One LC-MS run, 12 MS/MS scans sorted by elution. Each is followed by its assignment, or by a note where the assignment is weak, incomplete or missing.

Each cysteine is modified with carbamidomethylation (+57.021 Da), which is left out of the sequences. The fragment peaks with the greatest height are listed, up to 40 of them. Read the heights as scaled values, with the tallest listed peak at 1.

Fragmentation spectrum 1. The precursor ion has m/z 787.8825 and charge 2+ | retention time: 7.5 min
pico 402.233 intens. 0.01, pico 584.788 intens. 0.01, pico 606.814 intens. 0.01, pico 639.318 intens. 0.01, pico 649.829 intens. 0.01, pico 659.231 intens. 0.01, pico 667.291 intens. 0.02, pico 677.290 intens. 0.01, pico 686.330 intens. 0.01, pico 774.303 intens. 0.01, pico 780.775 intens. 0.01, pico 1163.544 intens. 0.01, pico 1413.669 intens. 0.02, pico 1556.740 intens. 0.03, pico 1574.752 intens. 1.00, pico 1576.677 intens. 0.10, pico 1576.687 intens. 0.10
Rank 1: KLAASSSMAAEDHTR
How sure: 60%
Marked peaks: 1574.752 is prec, 667.291 is y13^2

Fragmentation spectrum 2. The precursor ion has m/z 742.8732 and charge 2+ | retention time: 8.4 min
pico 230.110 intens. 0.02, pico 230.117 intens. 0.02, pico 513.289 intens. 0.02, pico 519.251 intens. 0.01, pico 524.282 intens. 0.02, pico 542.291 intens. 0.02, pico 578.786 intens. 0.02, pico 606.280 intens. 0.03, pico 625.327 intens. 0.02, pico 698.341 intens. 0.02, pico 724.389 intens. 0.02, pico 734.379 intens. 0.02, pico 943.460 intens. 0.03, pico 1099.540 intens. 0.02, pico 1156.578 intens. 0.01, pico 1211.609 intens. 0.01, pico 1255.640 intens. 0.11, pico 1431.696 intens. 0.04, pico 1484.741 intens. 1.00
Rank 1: TQVGGVTVHSGGTER
How sure: 90%
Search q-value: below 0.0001
From protein: cysteine desulfurase (Amuc_0470, B2UNT8)
Marked peaks: 1484.741 is prec, 1255.640 is y13, 606.280 is y6, 943.460 is y9, 625.327 is b7-H2O, 230.117 is b2, 542.291 is b6, 578.786 is y12^2, 1099.540 is y11, 524.282 is b6-H2O, 724.389 is b8-H2O, 1156.578 is y12, 519.251 is y5

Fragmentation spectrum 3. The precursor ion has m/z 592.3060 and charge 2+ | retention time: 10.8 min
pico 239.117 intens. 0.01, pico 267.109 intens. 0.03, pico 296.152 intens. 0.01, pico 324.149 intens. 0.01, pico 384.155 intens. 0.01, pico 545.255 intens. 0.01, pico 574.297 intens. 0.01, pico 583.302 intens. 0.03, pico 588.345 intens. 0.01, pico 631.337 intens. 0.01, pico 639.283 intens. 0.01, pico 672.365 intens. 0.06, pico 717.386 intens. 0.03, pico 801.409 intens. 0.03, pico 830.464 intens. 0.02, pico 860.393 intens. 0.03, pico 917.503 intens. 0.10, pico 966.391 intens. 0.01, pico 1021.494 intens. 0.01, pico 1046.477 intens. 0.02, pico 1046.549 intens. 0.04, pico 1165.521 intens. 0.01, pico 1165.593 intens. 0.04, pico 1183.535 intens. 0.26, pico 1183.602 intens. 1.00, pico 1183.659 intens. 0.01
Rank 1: HESIEQTLAR
How sure: 90%
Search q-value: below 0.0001
From protein: Nudix hydrolase domain-containing protein (Amuc_0467, B2UNT5)
Marked peaks: 1183.602 is prec, 917.503 is y8, 1046.549 is y9, 267.109 is b2, 717.386 is y6, 583.302 is prec-H2O^2, 830.464 is y7, 588.345 is y5, 239.117 is a2
Likely interfering peptide: HWDVTPDDAK (2+, m/z 592.27): 545.255 is y5, 639.283 is b5, 860.393 is y8, 966.391 is b8, 1046.477 is y9

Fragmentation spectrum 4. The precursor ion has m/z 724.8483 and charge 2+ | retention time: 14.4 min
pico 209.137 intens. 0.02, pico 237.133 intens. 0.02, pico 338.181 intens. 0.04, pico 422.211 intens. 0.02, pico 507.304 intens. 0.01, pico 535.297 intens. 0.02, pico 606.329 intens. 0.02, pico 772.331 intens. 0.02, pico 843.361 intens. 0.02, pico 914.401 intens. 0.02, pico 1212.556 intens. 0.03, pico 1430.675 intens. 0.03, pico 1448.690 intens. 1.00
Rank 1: HVGGALAAMTSDYR
How sure: 90%
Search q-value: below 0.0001
Marked peaks: 1448.690 is prec, 338.181 is y2, 1212.556 is y12, 237.133 is b2, 535.297 is b6, 606.329 is b7, 843.361 is y7, 422.211 is b5, 772.331 is y6, 209.137 is a2, 914.401 is y8, 507.304 is a6

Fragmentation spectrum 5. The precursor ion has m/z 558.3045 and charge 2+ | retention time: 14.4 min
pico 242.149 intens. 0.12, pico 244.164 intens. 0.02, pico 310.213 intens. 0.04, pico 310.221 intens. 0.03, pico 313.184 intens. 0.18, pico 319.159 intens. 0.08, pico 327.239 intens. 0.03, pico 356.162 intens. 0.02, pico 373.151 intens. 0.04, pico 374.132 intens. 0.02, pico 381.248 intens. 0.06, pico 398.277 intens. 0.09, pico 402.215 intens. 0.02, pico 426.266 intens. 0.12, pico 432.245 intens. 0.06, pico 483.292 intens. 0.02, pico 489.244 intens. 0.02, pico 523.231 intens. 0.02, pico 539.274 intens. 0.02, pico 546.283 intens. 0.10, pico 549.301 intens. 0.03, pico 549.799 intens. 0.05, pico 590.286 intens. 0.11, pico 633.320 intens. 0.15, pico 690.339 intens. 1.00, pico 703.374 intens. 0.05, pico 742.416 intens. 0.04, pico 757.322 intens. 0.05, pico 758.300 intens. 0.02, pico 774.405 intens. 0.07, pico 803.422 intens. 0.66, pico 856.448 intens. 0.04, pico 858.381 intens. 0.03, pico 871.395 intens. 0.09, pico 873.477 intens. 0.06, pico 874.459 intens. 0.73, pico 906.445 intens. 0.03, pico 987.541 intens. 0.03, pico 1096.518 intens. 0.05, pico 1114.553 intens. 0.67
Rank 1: AGIALGSNLGDK
How sure: 99%
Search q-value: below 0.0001
From protein: 2-amino-4-hydroxy-6-hydroxymethyldihydropteridine pyrophosphokinase (Amuc_0256, B2UMF0)
Marked peaks: 690.339 is y7, 874.459 is y9, 803.422 is y8, 313.184 is b4, 633.320 is y6, 242.149 is b3, 426.266 is b5, 546.283 is y5, 398.277 is a5, 319.159 is y3, 432.245 is y4, 549.799 is prec-NH3^2, 856.448 is y9-H2O, 987.541 is y10, 549.301 is prec-H2O^2, 402.215 is y8^2, 483.292 is b6

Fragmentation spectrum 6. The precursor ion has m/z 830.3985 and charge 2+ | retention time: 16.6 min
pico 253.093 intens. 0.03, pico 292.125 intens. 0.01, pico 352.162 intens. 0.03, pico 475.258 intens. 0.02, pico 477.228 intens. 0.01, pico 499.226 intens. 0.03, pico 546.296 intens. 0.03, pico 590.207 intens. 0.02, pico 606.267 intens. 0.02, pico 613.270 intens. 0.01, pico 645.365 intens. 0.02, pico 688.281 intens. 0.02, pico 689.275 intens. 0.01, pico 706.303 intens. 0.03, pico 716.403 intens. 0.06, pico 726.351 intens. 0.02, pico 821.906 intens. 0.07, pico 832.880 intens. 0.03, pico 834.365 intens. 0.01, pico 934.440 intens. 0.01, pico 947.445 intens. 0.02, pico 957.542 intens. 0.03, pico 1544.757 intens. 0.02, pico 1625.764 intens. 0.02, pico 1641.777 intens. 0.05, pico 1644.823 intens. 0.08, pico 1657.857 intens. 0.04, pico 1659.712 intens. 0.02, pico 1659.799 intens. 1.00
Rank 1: DHVFNLSQLEESNK
How sure: 90%
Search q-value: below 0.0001
From protein: Peptidase C39-like domain-containing protein (Amuc_2035, B2UP74)
Marked peaks: 352.162 is b3, 253.093 is b2, 499.226 is b4, 606.267 is y5, 1544.757 is y13, 726.351 is b6, 613.270 is b5, 477.228 is y4, 934.440 is y8

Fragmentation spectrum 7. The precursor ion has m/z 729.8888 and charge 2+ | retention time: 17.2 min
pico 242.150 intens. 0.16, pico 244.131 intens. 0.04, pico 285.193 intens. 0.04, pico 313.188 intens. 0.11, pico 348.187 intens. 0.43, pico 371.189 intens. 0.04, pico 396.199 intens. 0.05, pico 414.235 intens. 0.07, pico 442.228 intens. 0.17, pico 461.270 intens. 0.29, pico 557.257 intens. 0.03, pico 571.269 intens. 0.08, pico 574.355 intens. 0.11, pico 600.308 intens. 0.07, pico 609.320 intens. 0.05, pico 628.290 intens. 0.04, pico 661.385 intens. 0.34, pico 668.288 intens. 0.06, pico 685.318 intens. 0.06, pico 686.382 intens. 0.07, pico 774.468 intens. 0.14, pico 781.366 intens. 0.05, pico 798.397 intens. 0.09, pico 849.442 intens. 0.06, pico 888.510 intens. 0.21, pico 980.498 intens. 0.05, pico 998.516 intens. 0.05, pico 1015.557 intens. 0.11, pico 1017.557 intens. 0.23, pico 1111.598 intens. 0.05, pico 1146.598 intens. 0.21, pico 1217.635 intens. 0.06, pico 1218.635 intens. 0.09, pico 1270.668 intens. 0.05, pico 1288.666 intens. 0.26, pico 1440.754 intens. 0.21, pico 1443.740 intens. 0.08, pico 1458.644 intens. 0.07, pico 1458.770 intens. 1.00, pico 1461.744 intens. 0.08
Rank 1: GLAAEENLSLISNK
How sure: 99%
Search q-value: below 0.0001
From protein: Uncharacterized protein (Amuc_1230, B2URH0)
Marked peaks: 1458.770 is prec, 348.187 is y3, 661.385 is y6, 461.270 is y4, 1288.666 is y12, 1017.557 is y9, 888.510 is y8, 1146.598 is y10, 442.228 is b5, 242.150 is b3, 774.468 is y7, 574.355 is y5, 313.188 is b4, 1218.635 is y11 M+1, 798.397 is b8, 571.269 is b6, 600.308 is y11-H2O^2, 414.235 is a5, 685.318 is b7, 1217.635 is y11, 668.288 is b7-NH3, 980.498 is b10-H2O, 781.366 is b8-NH3, 1270.668 is y12-H2O, 998.516 is b10, 609.320 is y11^2, 1111.598 is b11, 285.193 is a4, 244.131 is y2-NH3

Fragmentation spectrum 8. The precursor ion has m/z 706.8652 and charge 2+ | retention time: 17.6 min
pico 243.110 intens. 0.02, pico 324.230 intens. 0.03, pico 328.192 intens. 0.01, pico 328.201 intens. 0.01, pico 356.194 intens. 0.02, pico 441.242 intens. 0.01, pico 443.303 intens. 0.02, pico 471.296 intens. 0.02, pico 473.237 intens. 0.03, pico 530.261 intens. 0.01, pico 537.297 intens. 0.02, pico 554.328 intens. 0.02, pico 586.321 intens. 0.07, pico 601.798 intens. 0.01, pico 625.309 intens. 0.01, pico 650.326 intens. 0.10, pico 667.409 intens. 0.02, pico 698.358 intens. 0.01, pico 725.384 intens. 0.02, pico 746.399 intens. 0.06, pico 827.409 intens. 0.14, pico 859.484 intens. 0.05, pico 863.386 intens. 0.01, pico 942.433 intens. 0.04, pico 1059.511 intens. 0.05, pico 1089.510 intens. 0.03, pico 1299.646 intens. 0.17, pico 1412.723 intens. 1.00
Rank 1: LPIFDPNNNGGVR
How sure: 90%
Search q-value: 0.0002
From protein: Transporter, hydrophobe/amphiphile efflux-1 (HAE1) family (Amuc_2042, B2UP81)
Marked peaks: 1412.723 is prec, 1299.646 is y12, 827.409 is y8, 650.326 is y12^2, 586.321 is b5, 942.433 is y9, 473.237 is PIFD internal, 1089.510 is y10, 324.230 is b3, 471.296 is b4, 443.303 is a4, 698.358 is prec-NH3^2, 601.798 is y11^2
Likely interfering peptide: AAAINIIPTTTGAAK (2+, m/z 706.91): 441.242 is b5, 554.328 is b6, 667.409 is b7, 746.399 is y8, 859.484 is y9

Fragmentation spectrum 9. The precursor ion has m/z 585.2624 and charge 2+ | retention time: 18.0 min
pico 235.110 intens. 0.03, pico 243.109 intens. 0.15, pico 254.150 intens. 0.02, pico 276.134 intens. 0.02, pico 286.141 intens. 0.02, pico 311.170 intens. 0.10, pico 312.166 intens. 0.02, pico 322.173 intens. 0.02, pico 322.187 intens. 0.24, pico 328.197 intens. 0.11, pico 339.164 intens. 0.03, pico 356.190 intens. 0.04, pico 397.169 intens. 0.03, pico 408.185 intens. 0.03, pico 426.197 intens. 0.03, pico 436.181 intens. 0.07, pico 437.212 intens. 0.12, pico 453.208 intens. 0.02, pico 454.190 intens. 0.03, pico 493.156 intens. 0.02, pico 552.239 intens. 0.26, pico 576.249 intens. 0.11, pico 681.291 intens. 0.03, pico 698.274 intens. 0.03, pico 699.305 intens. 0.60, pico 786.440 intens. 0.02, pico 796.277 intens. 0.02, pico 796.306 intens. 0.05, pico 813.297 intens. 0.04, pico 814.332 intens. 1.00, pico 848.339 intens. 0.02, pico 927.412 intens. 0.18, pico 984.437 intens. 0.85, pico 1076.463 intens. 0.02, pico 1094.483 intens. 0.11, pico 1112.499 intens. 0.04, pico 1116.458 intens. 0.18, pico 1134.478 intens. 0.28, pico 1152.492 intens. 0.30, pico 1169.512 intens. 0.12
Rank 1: GQGLDFDDFR
How sure: 99%
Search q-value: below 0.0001
From protein: DUF58 domain-containing protein (Amuc_1780, B2UMP2)
Marked peaks: 814.332 is y6, 984.437 is y8, 699.305 is y5, 552.239 is y4, 322.187 is y2, 927.412 is y7, 243.109 is b3, 437.212 is y3, 1169.512 is prec, 328.197 is a4, 1094.483 is y9-H2O, 1112.499 is y9, 356.190 is b4, 681.291 is y5-H2O, 454.190 is b5-NH3, 339.164 is b4-NH3, 453.208 is b5-H2O, 493.156 is DFDD internal, 286.141 is GLD internal, 848.339 is b8

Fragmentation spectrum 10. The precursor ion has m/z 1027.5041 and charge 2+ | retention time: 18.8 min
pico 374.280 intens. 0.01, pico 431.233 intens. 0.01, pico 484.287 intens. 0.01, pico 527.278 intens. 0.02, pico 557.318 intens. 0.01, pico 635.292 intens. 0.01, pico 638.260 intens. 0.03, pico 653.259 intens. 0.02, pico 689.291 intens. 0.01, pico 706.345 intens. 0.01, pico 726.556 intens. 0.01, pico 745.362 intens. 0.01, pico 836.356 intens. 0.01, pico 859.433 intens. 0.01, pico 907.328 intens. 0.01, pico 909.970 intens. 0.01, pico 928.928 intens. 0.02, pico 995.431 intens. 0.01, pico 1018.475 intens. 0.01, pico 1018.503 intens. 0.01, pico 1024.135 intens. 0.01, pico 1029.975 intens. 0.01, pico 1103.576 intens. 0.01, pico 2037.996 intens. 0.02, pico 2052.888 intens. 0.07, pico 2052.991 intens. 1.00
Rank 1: MYKDDQVAEETEEIILK
How sure: 60%
Marked peaks: 653.259 is b5, 1018.503 is prec-H2O^2, 1103.576 is y9

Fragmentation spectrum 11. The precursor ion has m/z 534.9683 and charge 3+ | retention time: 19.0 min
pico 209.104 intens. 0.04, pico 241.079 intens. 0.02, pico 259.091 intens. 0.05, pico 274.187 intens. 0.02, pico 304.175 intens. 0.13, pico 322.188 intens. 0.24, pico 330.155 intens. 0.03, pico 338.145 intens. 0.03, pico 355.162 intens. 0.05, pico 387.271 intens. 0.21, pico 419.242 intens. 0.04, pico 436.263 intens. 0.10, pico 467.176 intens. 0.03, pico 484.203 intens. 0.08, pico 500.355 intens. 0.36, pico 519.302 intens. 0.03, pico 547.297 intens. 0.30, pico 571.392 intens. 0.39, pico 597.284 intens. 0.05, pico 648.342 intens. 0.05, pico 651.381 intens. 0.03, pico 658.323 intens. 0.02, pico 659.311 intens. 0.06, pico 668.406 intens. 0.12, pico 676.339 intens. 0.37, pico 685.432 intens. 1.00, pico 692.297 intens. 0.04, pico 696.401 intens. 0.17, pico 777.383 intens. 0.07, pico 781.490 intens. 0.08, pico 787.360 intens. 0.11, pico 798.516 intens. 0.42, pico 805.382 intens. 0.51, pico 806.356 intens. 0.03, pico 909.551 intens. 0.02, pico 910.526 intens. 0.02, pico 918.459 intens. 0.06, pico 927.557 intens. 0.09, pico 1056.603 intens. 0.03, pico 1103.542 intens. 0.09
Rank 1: HALPQEEINALLVR
How sure: 99%
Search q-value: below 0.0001
From protein: uroporphyrinogen-III C-methyltransferase (Amuc_0896, B2UQJ4)
Marked peaks: 685.432 is y6, 805.382 is b7, 798.516 is y7, 571.392 is y5, 676.339 is b6, 500.355 is y4, 547.297 is b5, 322.188 is b3, 387.271 is y3, 304.175 is b3-H2O, 668.406 is y6-NH3, 1103.542 is b10, 927.557 is y8, 484.203 is PQEE internal, 781.490 is y7-NH3, 777.383 is a7, 659.311 is b6-NH3, 918.459 is b8, 597.284 is PQEEI internal, 648.342 is a6, 355.162 is PQE internal, 259.091 is EE internal, 209.104 is b2, 419.242 is b4, 519.302 is a5, 330.155 is b6-NH3^2, 1056.603 is y9, 910.526 is y8-NH3, 241.079 is EE-H2O internal, 658.323 is b6-H2O, 274.187 is y2, 909.551 is y8-H2O

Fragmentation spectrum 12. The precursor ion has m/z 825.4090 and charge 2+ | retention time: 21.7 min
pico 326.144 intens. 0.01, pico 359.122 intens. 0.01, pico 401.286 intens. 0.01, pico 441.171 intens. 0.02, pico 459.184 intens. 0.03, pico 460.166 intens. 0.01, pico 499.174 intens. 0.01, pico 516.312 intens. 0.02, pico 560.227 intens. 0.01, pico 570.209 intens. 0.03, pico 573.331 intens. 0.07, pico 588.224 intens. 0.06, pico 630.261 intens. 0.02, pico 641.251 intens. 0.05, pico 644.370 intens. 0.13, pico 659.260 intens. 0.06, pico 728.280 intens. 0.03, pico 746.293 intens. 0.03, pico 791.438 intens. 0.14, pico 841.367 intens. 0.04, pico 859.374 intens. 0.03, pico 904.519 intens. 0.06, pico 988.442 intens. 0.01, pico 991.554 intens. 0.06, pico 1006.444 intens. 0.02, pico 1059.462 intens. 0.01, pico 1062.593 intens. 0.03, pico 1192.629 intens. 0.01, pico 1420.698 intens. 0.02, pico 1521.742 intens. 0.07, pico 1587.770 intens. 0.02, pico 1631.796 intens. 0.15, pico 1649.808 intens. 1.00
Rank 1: AGTGGDEASLFAGDLLR
How sure: 99%
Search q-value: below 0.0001
From protein: Peptide chain release factor 1 (prfA, B2UL99)
Marked peaks: 1649.808 is prec, 791.438 is y7, 644.370 is y6, 573.331 is y5, 1521.742 is y15, 659.260 is b8, 904.519 is y8, 991.554 is y9, 588.224 is b7, 641.251 is b8-H2O, 841.367 is b10-H2O, 746.293 is b9, 1062.593 is y10, 459.184 is b6, 570.209 is b7-H2O, 728.280 is b9-H2O, 859.374 is b10, 1006.444 is b11, 1420.698 is y14, 516.312 is y4, 441.171 is b6-H2O, 1059.462 is b12-H2O, 326.144 is b5-H2O, 560.227 is a7, 401.286 is y3, 988.442 is b11-H2O

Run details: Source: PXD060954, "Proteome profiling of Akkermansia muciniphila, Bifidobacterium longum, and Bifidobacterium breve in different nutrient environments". Sample from Akkermansia muciniphila ATCC BAA-835. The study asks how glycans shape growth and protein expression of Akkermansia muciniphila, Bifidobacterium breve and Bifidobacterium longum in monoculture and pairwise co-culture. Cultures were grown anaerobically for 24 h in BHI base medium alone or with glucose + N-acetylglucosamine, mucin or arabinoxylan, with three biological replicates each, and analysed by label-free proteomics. Cell pellets lysed in 8 M urea, reduced, FASP alkylation and trypsin digestion, C18 ZipTip desalting; nanoElute C18 (25 cm Aurora) separation on a timsTOF Pro in positive DDA-PASEF mode; spectral counting (NSAF) quantification. Experimental condition: strain: ATCC BAA-835; treatment: monoculture; medium: BHI base medium; material: cell pellet; time: 24 h. Protein cleavage by trypsin. Analysis was carried out on timsTOF Pro.